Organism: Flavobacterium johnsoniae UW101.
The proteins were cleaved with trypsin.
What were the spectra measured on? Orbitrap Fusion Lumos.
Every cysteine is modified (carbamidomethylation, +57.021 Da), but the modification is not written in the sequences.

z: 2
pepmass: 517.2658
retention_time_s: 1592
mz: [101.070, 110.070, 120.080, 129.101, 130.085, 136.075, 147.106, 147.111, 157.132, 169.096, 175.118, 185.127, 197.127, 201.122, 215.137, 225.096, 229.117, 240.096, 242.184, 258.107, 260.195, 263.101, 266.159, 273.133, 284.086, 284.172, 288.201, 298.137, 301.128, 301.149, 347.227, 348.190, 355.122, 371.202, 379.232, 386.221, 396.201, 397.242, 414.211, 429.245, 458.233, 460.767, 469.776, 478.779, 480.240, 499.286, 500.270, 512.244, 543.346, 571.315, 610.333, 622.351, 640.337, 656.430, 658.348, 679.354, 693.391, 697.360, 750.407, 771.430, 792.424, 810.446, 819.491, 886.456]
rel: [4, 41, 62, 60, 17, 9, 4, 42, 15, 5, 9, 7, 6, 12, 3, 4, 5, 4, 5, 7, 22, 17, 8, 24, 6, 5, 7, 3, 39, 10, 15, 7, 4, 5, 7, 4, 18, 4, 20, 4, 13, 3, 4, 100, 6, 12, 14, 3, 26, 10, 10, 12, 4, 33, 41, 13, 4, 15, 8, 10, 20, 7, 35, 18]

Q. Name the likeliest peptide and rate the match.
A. FDLSISSHK
Posterior probability: 99%

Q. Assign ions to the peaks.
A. y1+ (147.111), y2+ (284.172), y3+ (371.202), y4+ (458.233), y5+ (571.315), y6+ (658.348), y7+ (771.430), y7++ (386.221), y8+ (886.456), b2+ (263.101), y1-H2O+ (129.101), y1-NH3+ (130.085), y2-H2O+ (266.159), y6-H2O+ (640.337), a3+ (348.190), imm H (110.070), imm F (120.080)